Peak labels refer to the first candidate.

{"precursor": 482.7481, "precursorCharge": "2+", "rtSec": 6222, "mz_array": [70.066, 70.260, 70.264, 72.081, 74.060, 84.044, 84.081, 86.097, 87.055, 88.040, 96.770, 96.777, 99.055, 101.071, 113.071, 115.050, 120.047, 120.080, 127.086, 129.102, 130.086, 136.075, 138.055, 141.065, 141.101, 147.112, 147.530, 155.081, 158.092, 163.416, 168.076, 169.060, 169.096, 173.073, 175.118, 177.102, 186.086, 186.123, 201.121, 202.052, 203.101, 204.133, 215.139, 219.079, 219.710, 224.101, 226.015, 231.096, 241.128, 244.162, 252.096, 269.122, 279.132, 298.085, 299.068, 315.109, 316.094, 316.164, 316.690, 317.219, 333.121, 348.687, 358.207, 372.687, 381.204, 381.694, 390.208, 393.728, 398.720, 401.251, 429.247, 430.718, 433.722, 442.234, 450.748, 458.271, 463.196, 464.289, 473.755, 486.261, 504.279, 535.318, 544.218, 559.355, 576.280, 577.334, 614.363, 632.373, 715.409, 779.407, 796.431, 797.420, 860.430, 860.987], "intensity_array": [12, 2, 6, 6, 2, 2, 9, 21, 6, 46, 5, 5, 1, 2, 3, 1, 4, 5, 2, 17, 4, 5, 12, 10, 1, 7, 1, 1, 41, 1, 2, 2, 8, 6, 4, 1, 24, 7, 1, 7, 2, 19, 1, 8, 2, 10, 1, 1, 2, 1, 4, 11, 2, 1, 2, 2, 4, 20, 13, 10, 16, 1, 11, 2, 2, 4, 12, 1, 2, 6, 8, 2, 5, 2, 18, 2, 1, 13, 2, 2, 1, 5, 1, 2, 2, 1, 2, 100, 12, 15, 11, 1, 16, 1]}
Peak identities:
147.112  y1
204.133  y2
317.219  y3
464.289  y4
535.318  y5
632.373  y6
316.690  y6 2+
779.407  y7
390.208  y7 2+
186.086  b2
333.121  b3
129.102  y1-H2O
130.086  y1-NH3
186.123  y2-H2O
715.409  y7-CH4SO
358.207  y7-CH4SO 2+
381.694  y7-NH3 2+
168.076  b2-H2O
169.060  b2-NH3
269.122  b3-CH4SO
315.109  b3-H2O
316.094  b3-NH3
87.055  a1
158.092  a2
450.748  precursor-CH4SO 2+
141.101  int(PA-CO)
169.096  int(PA)
219.079  int(AM(+15.99))
316.164  int(PAF)
429.247  int(PAFL)
463.196  int(M(+15.99)PAF)
70.066  immonium P
84.081  immonium K-NH3
86.097  immonium L/I
120.080  immonium F
Best match: NAM(+15.99)PAFLGK [0.99]
Chemical formula: C43H69N11O12S
Error: -3.3 ppm
Intensity explained: 67%
Bonds covered: 7 of 8

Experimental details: The peptides result from digestion with trypsin. Acquired on Q Exactive with HCD.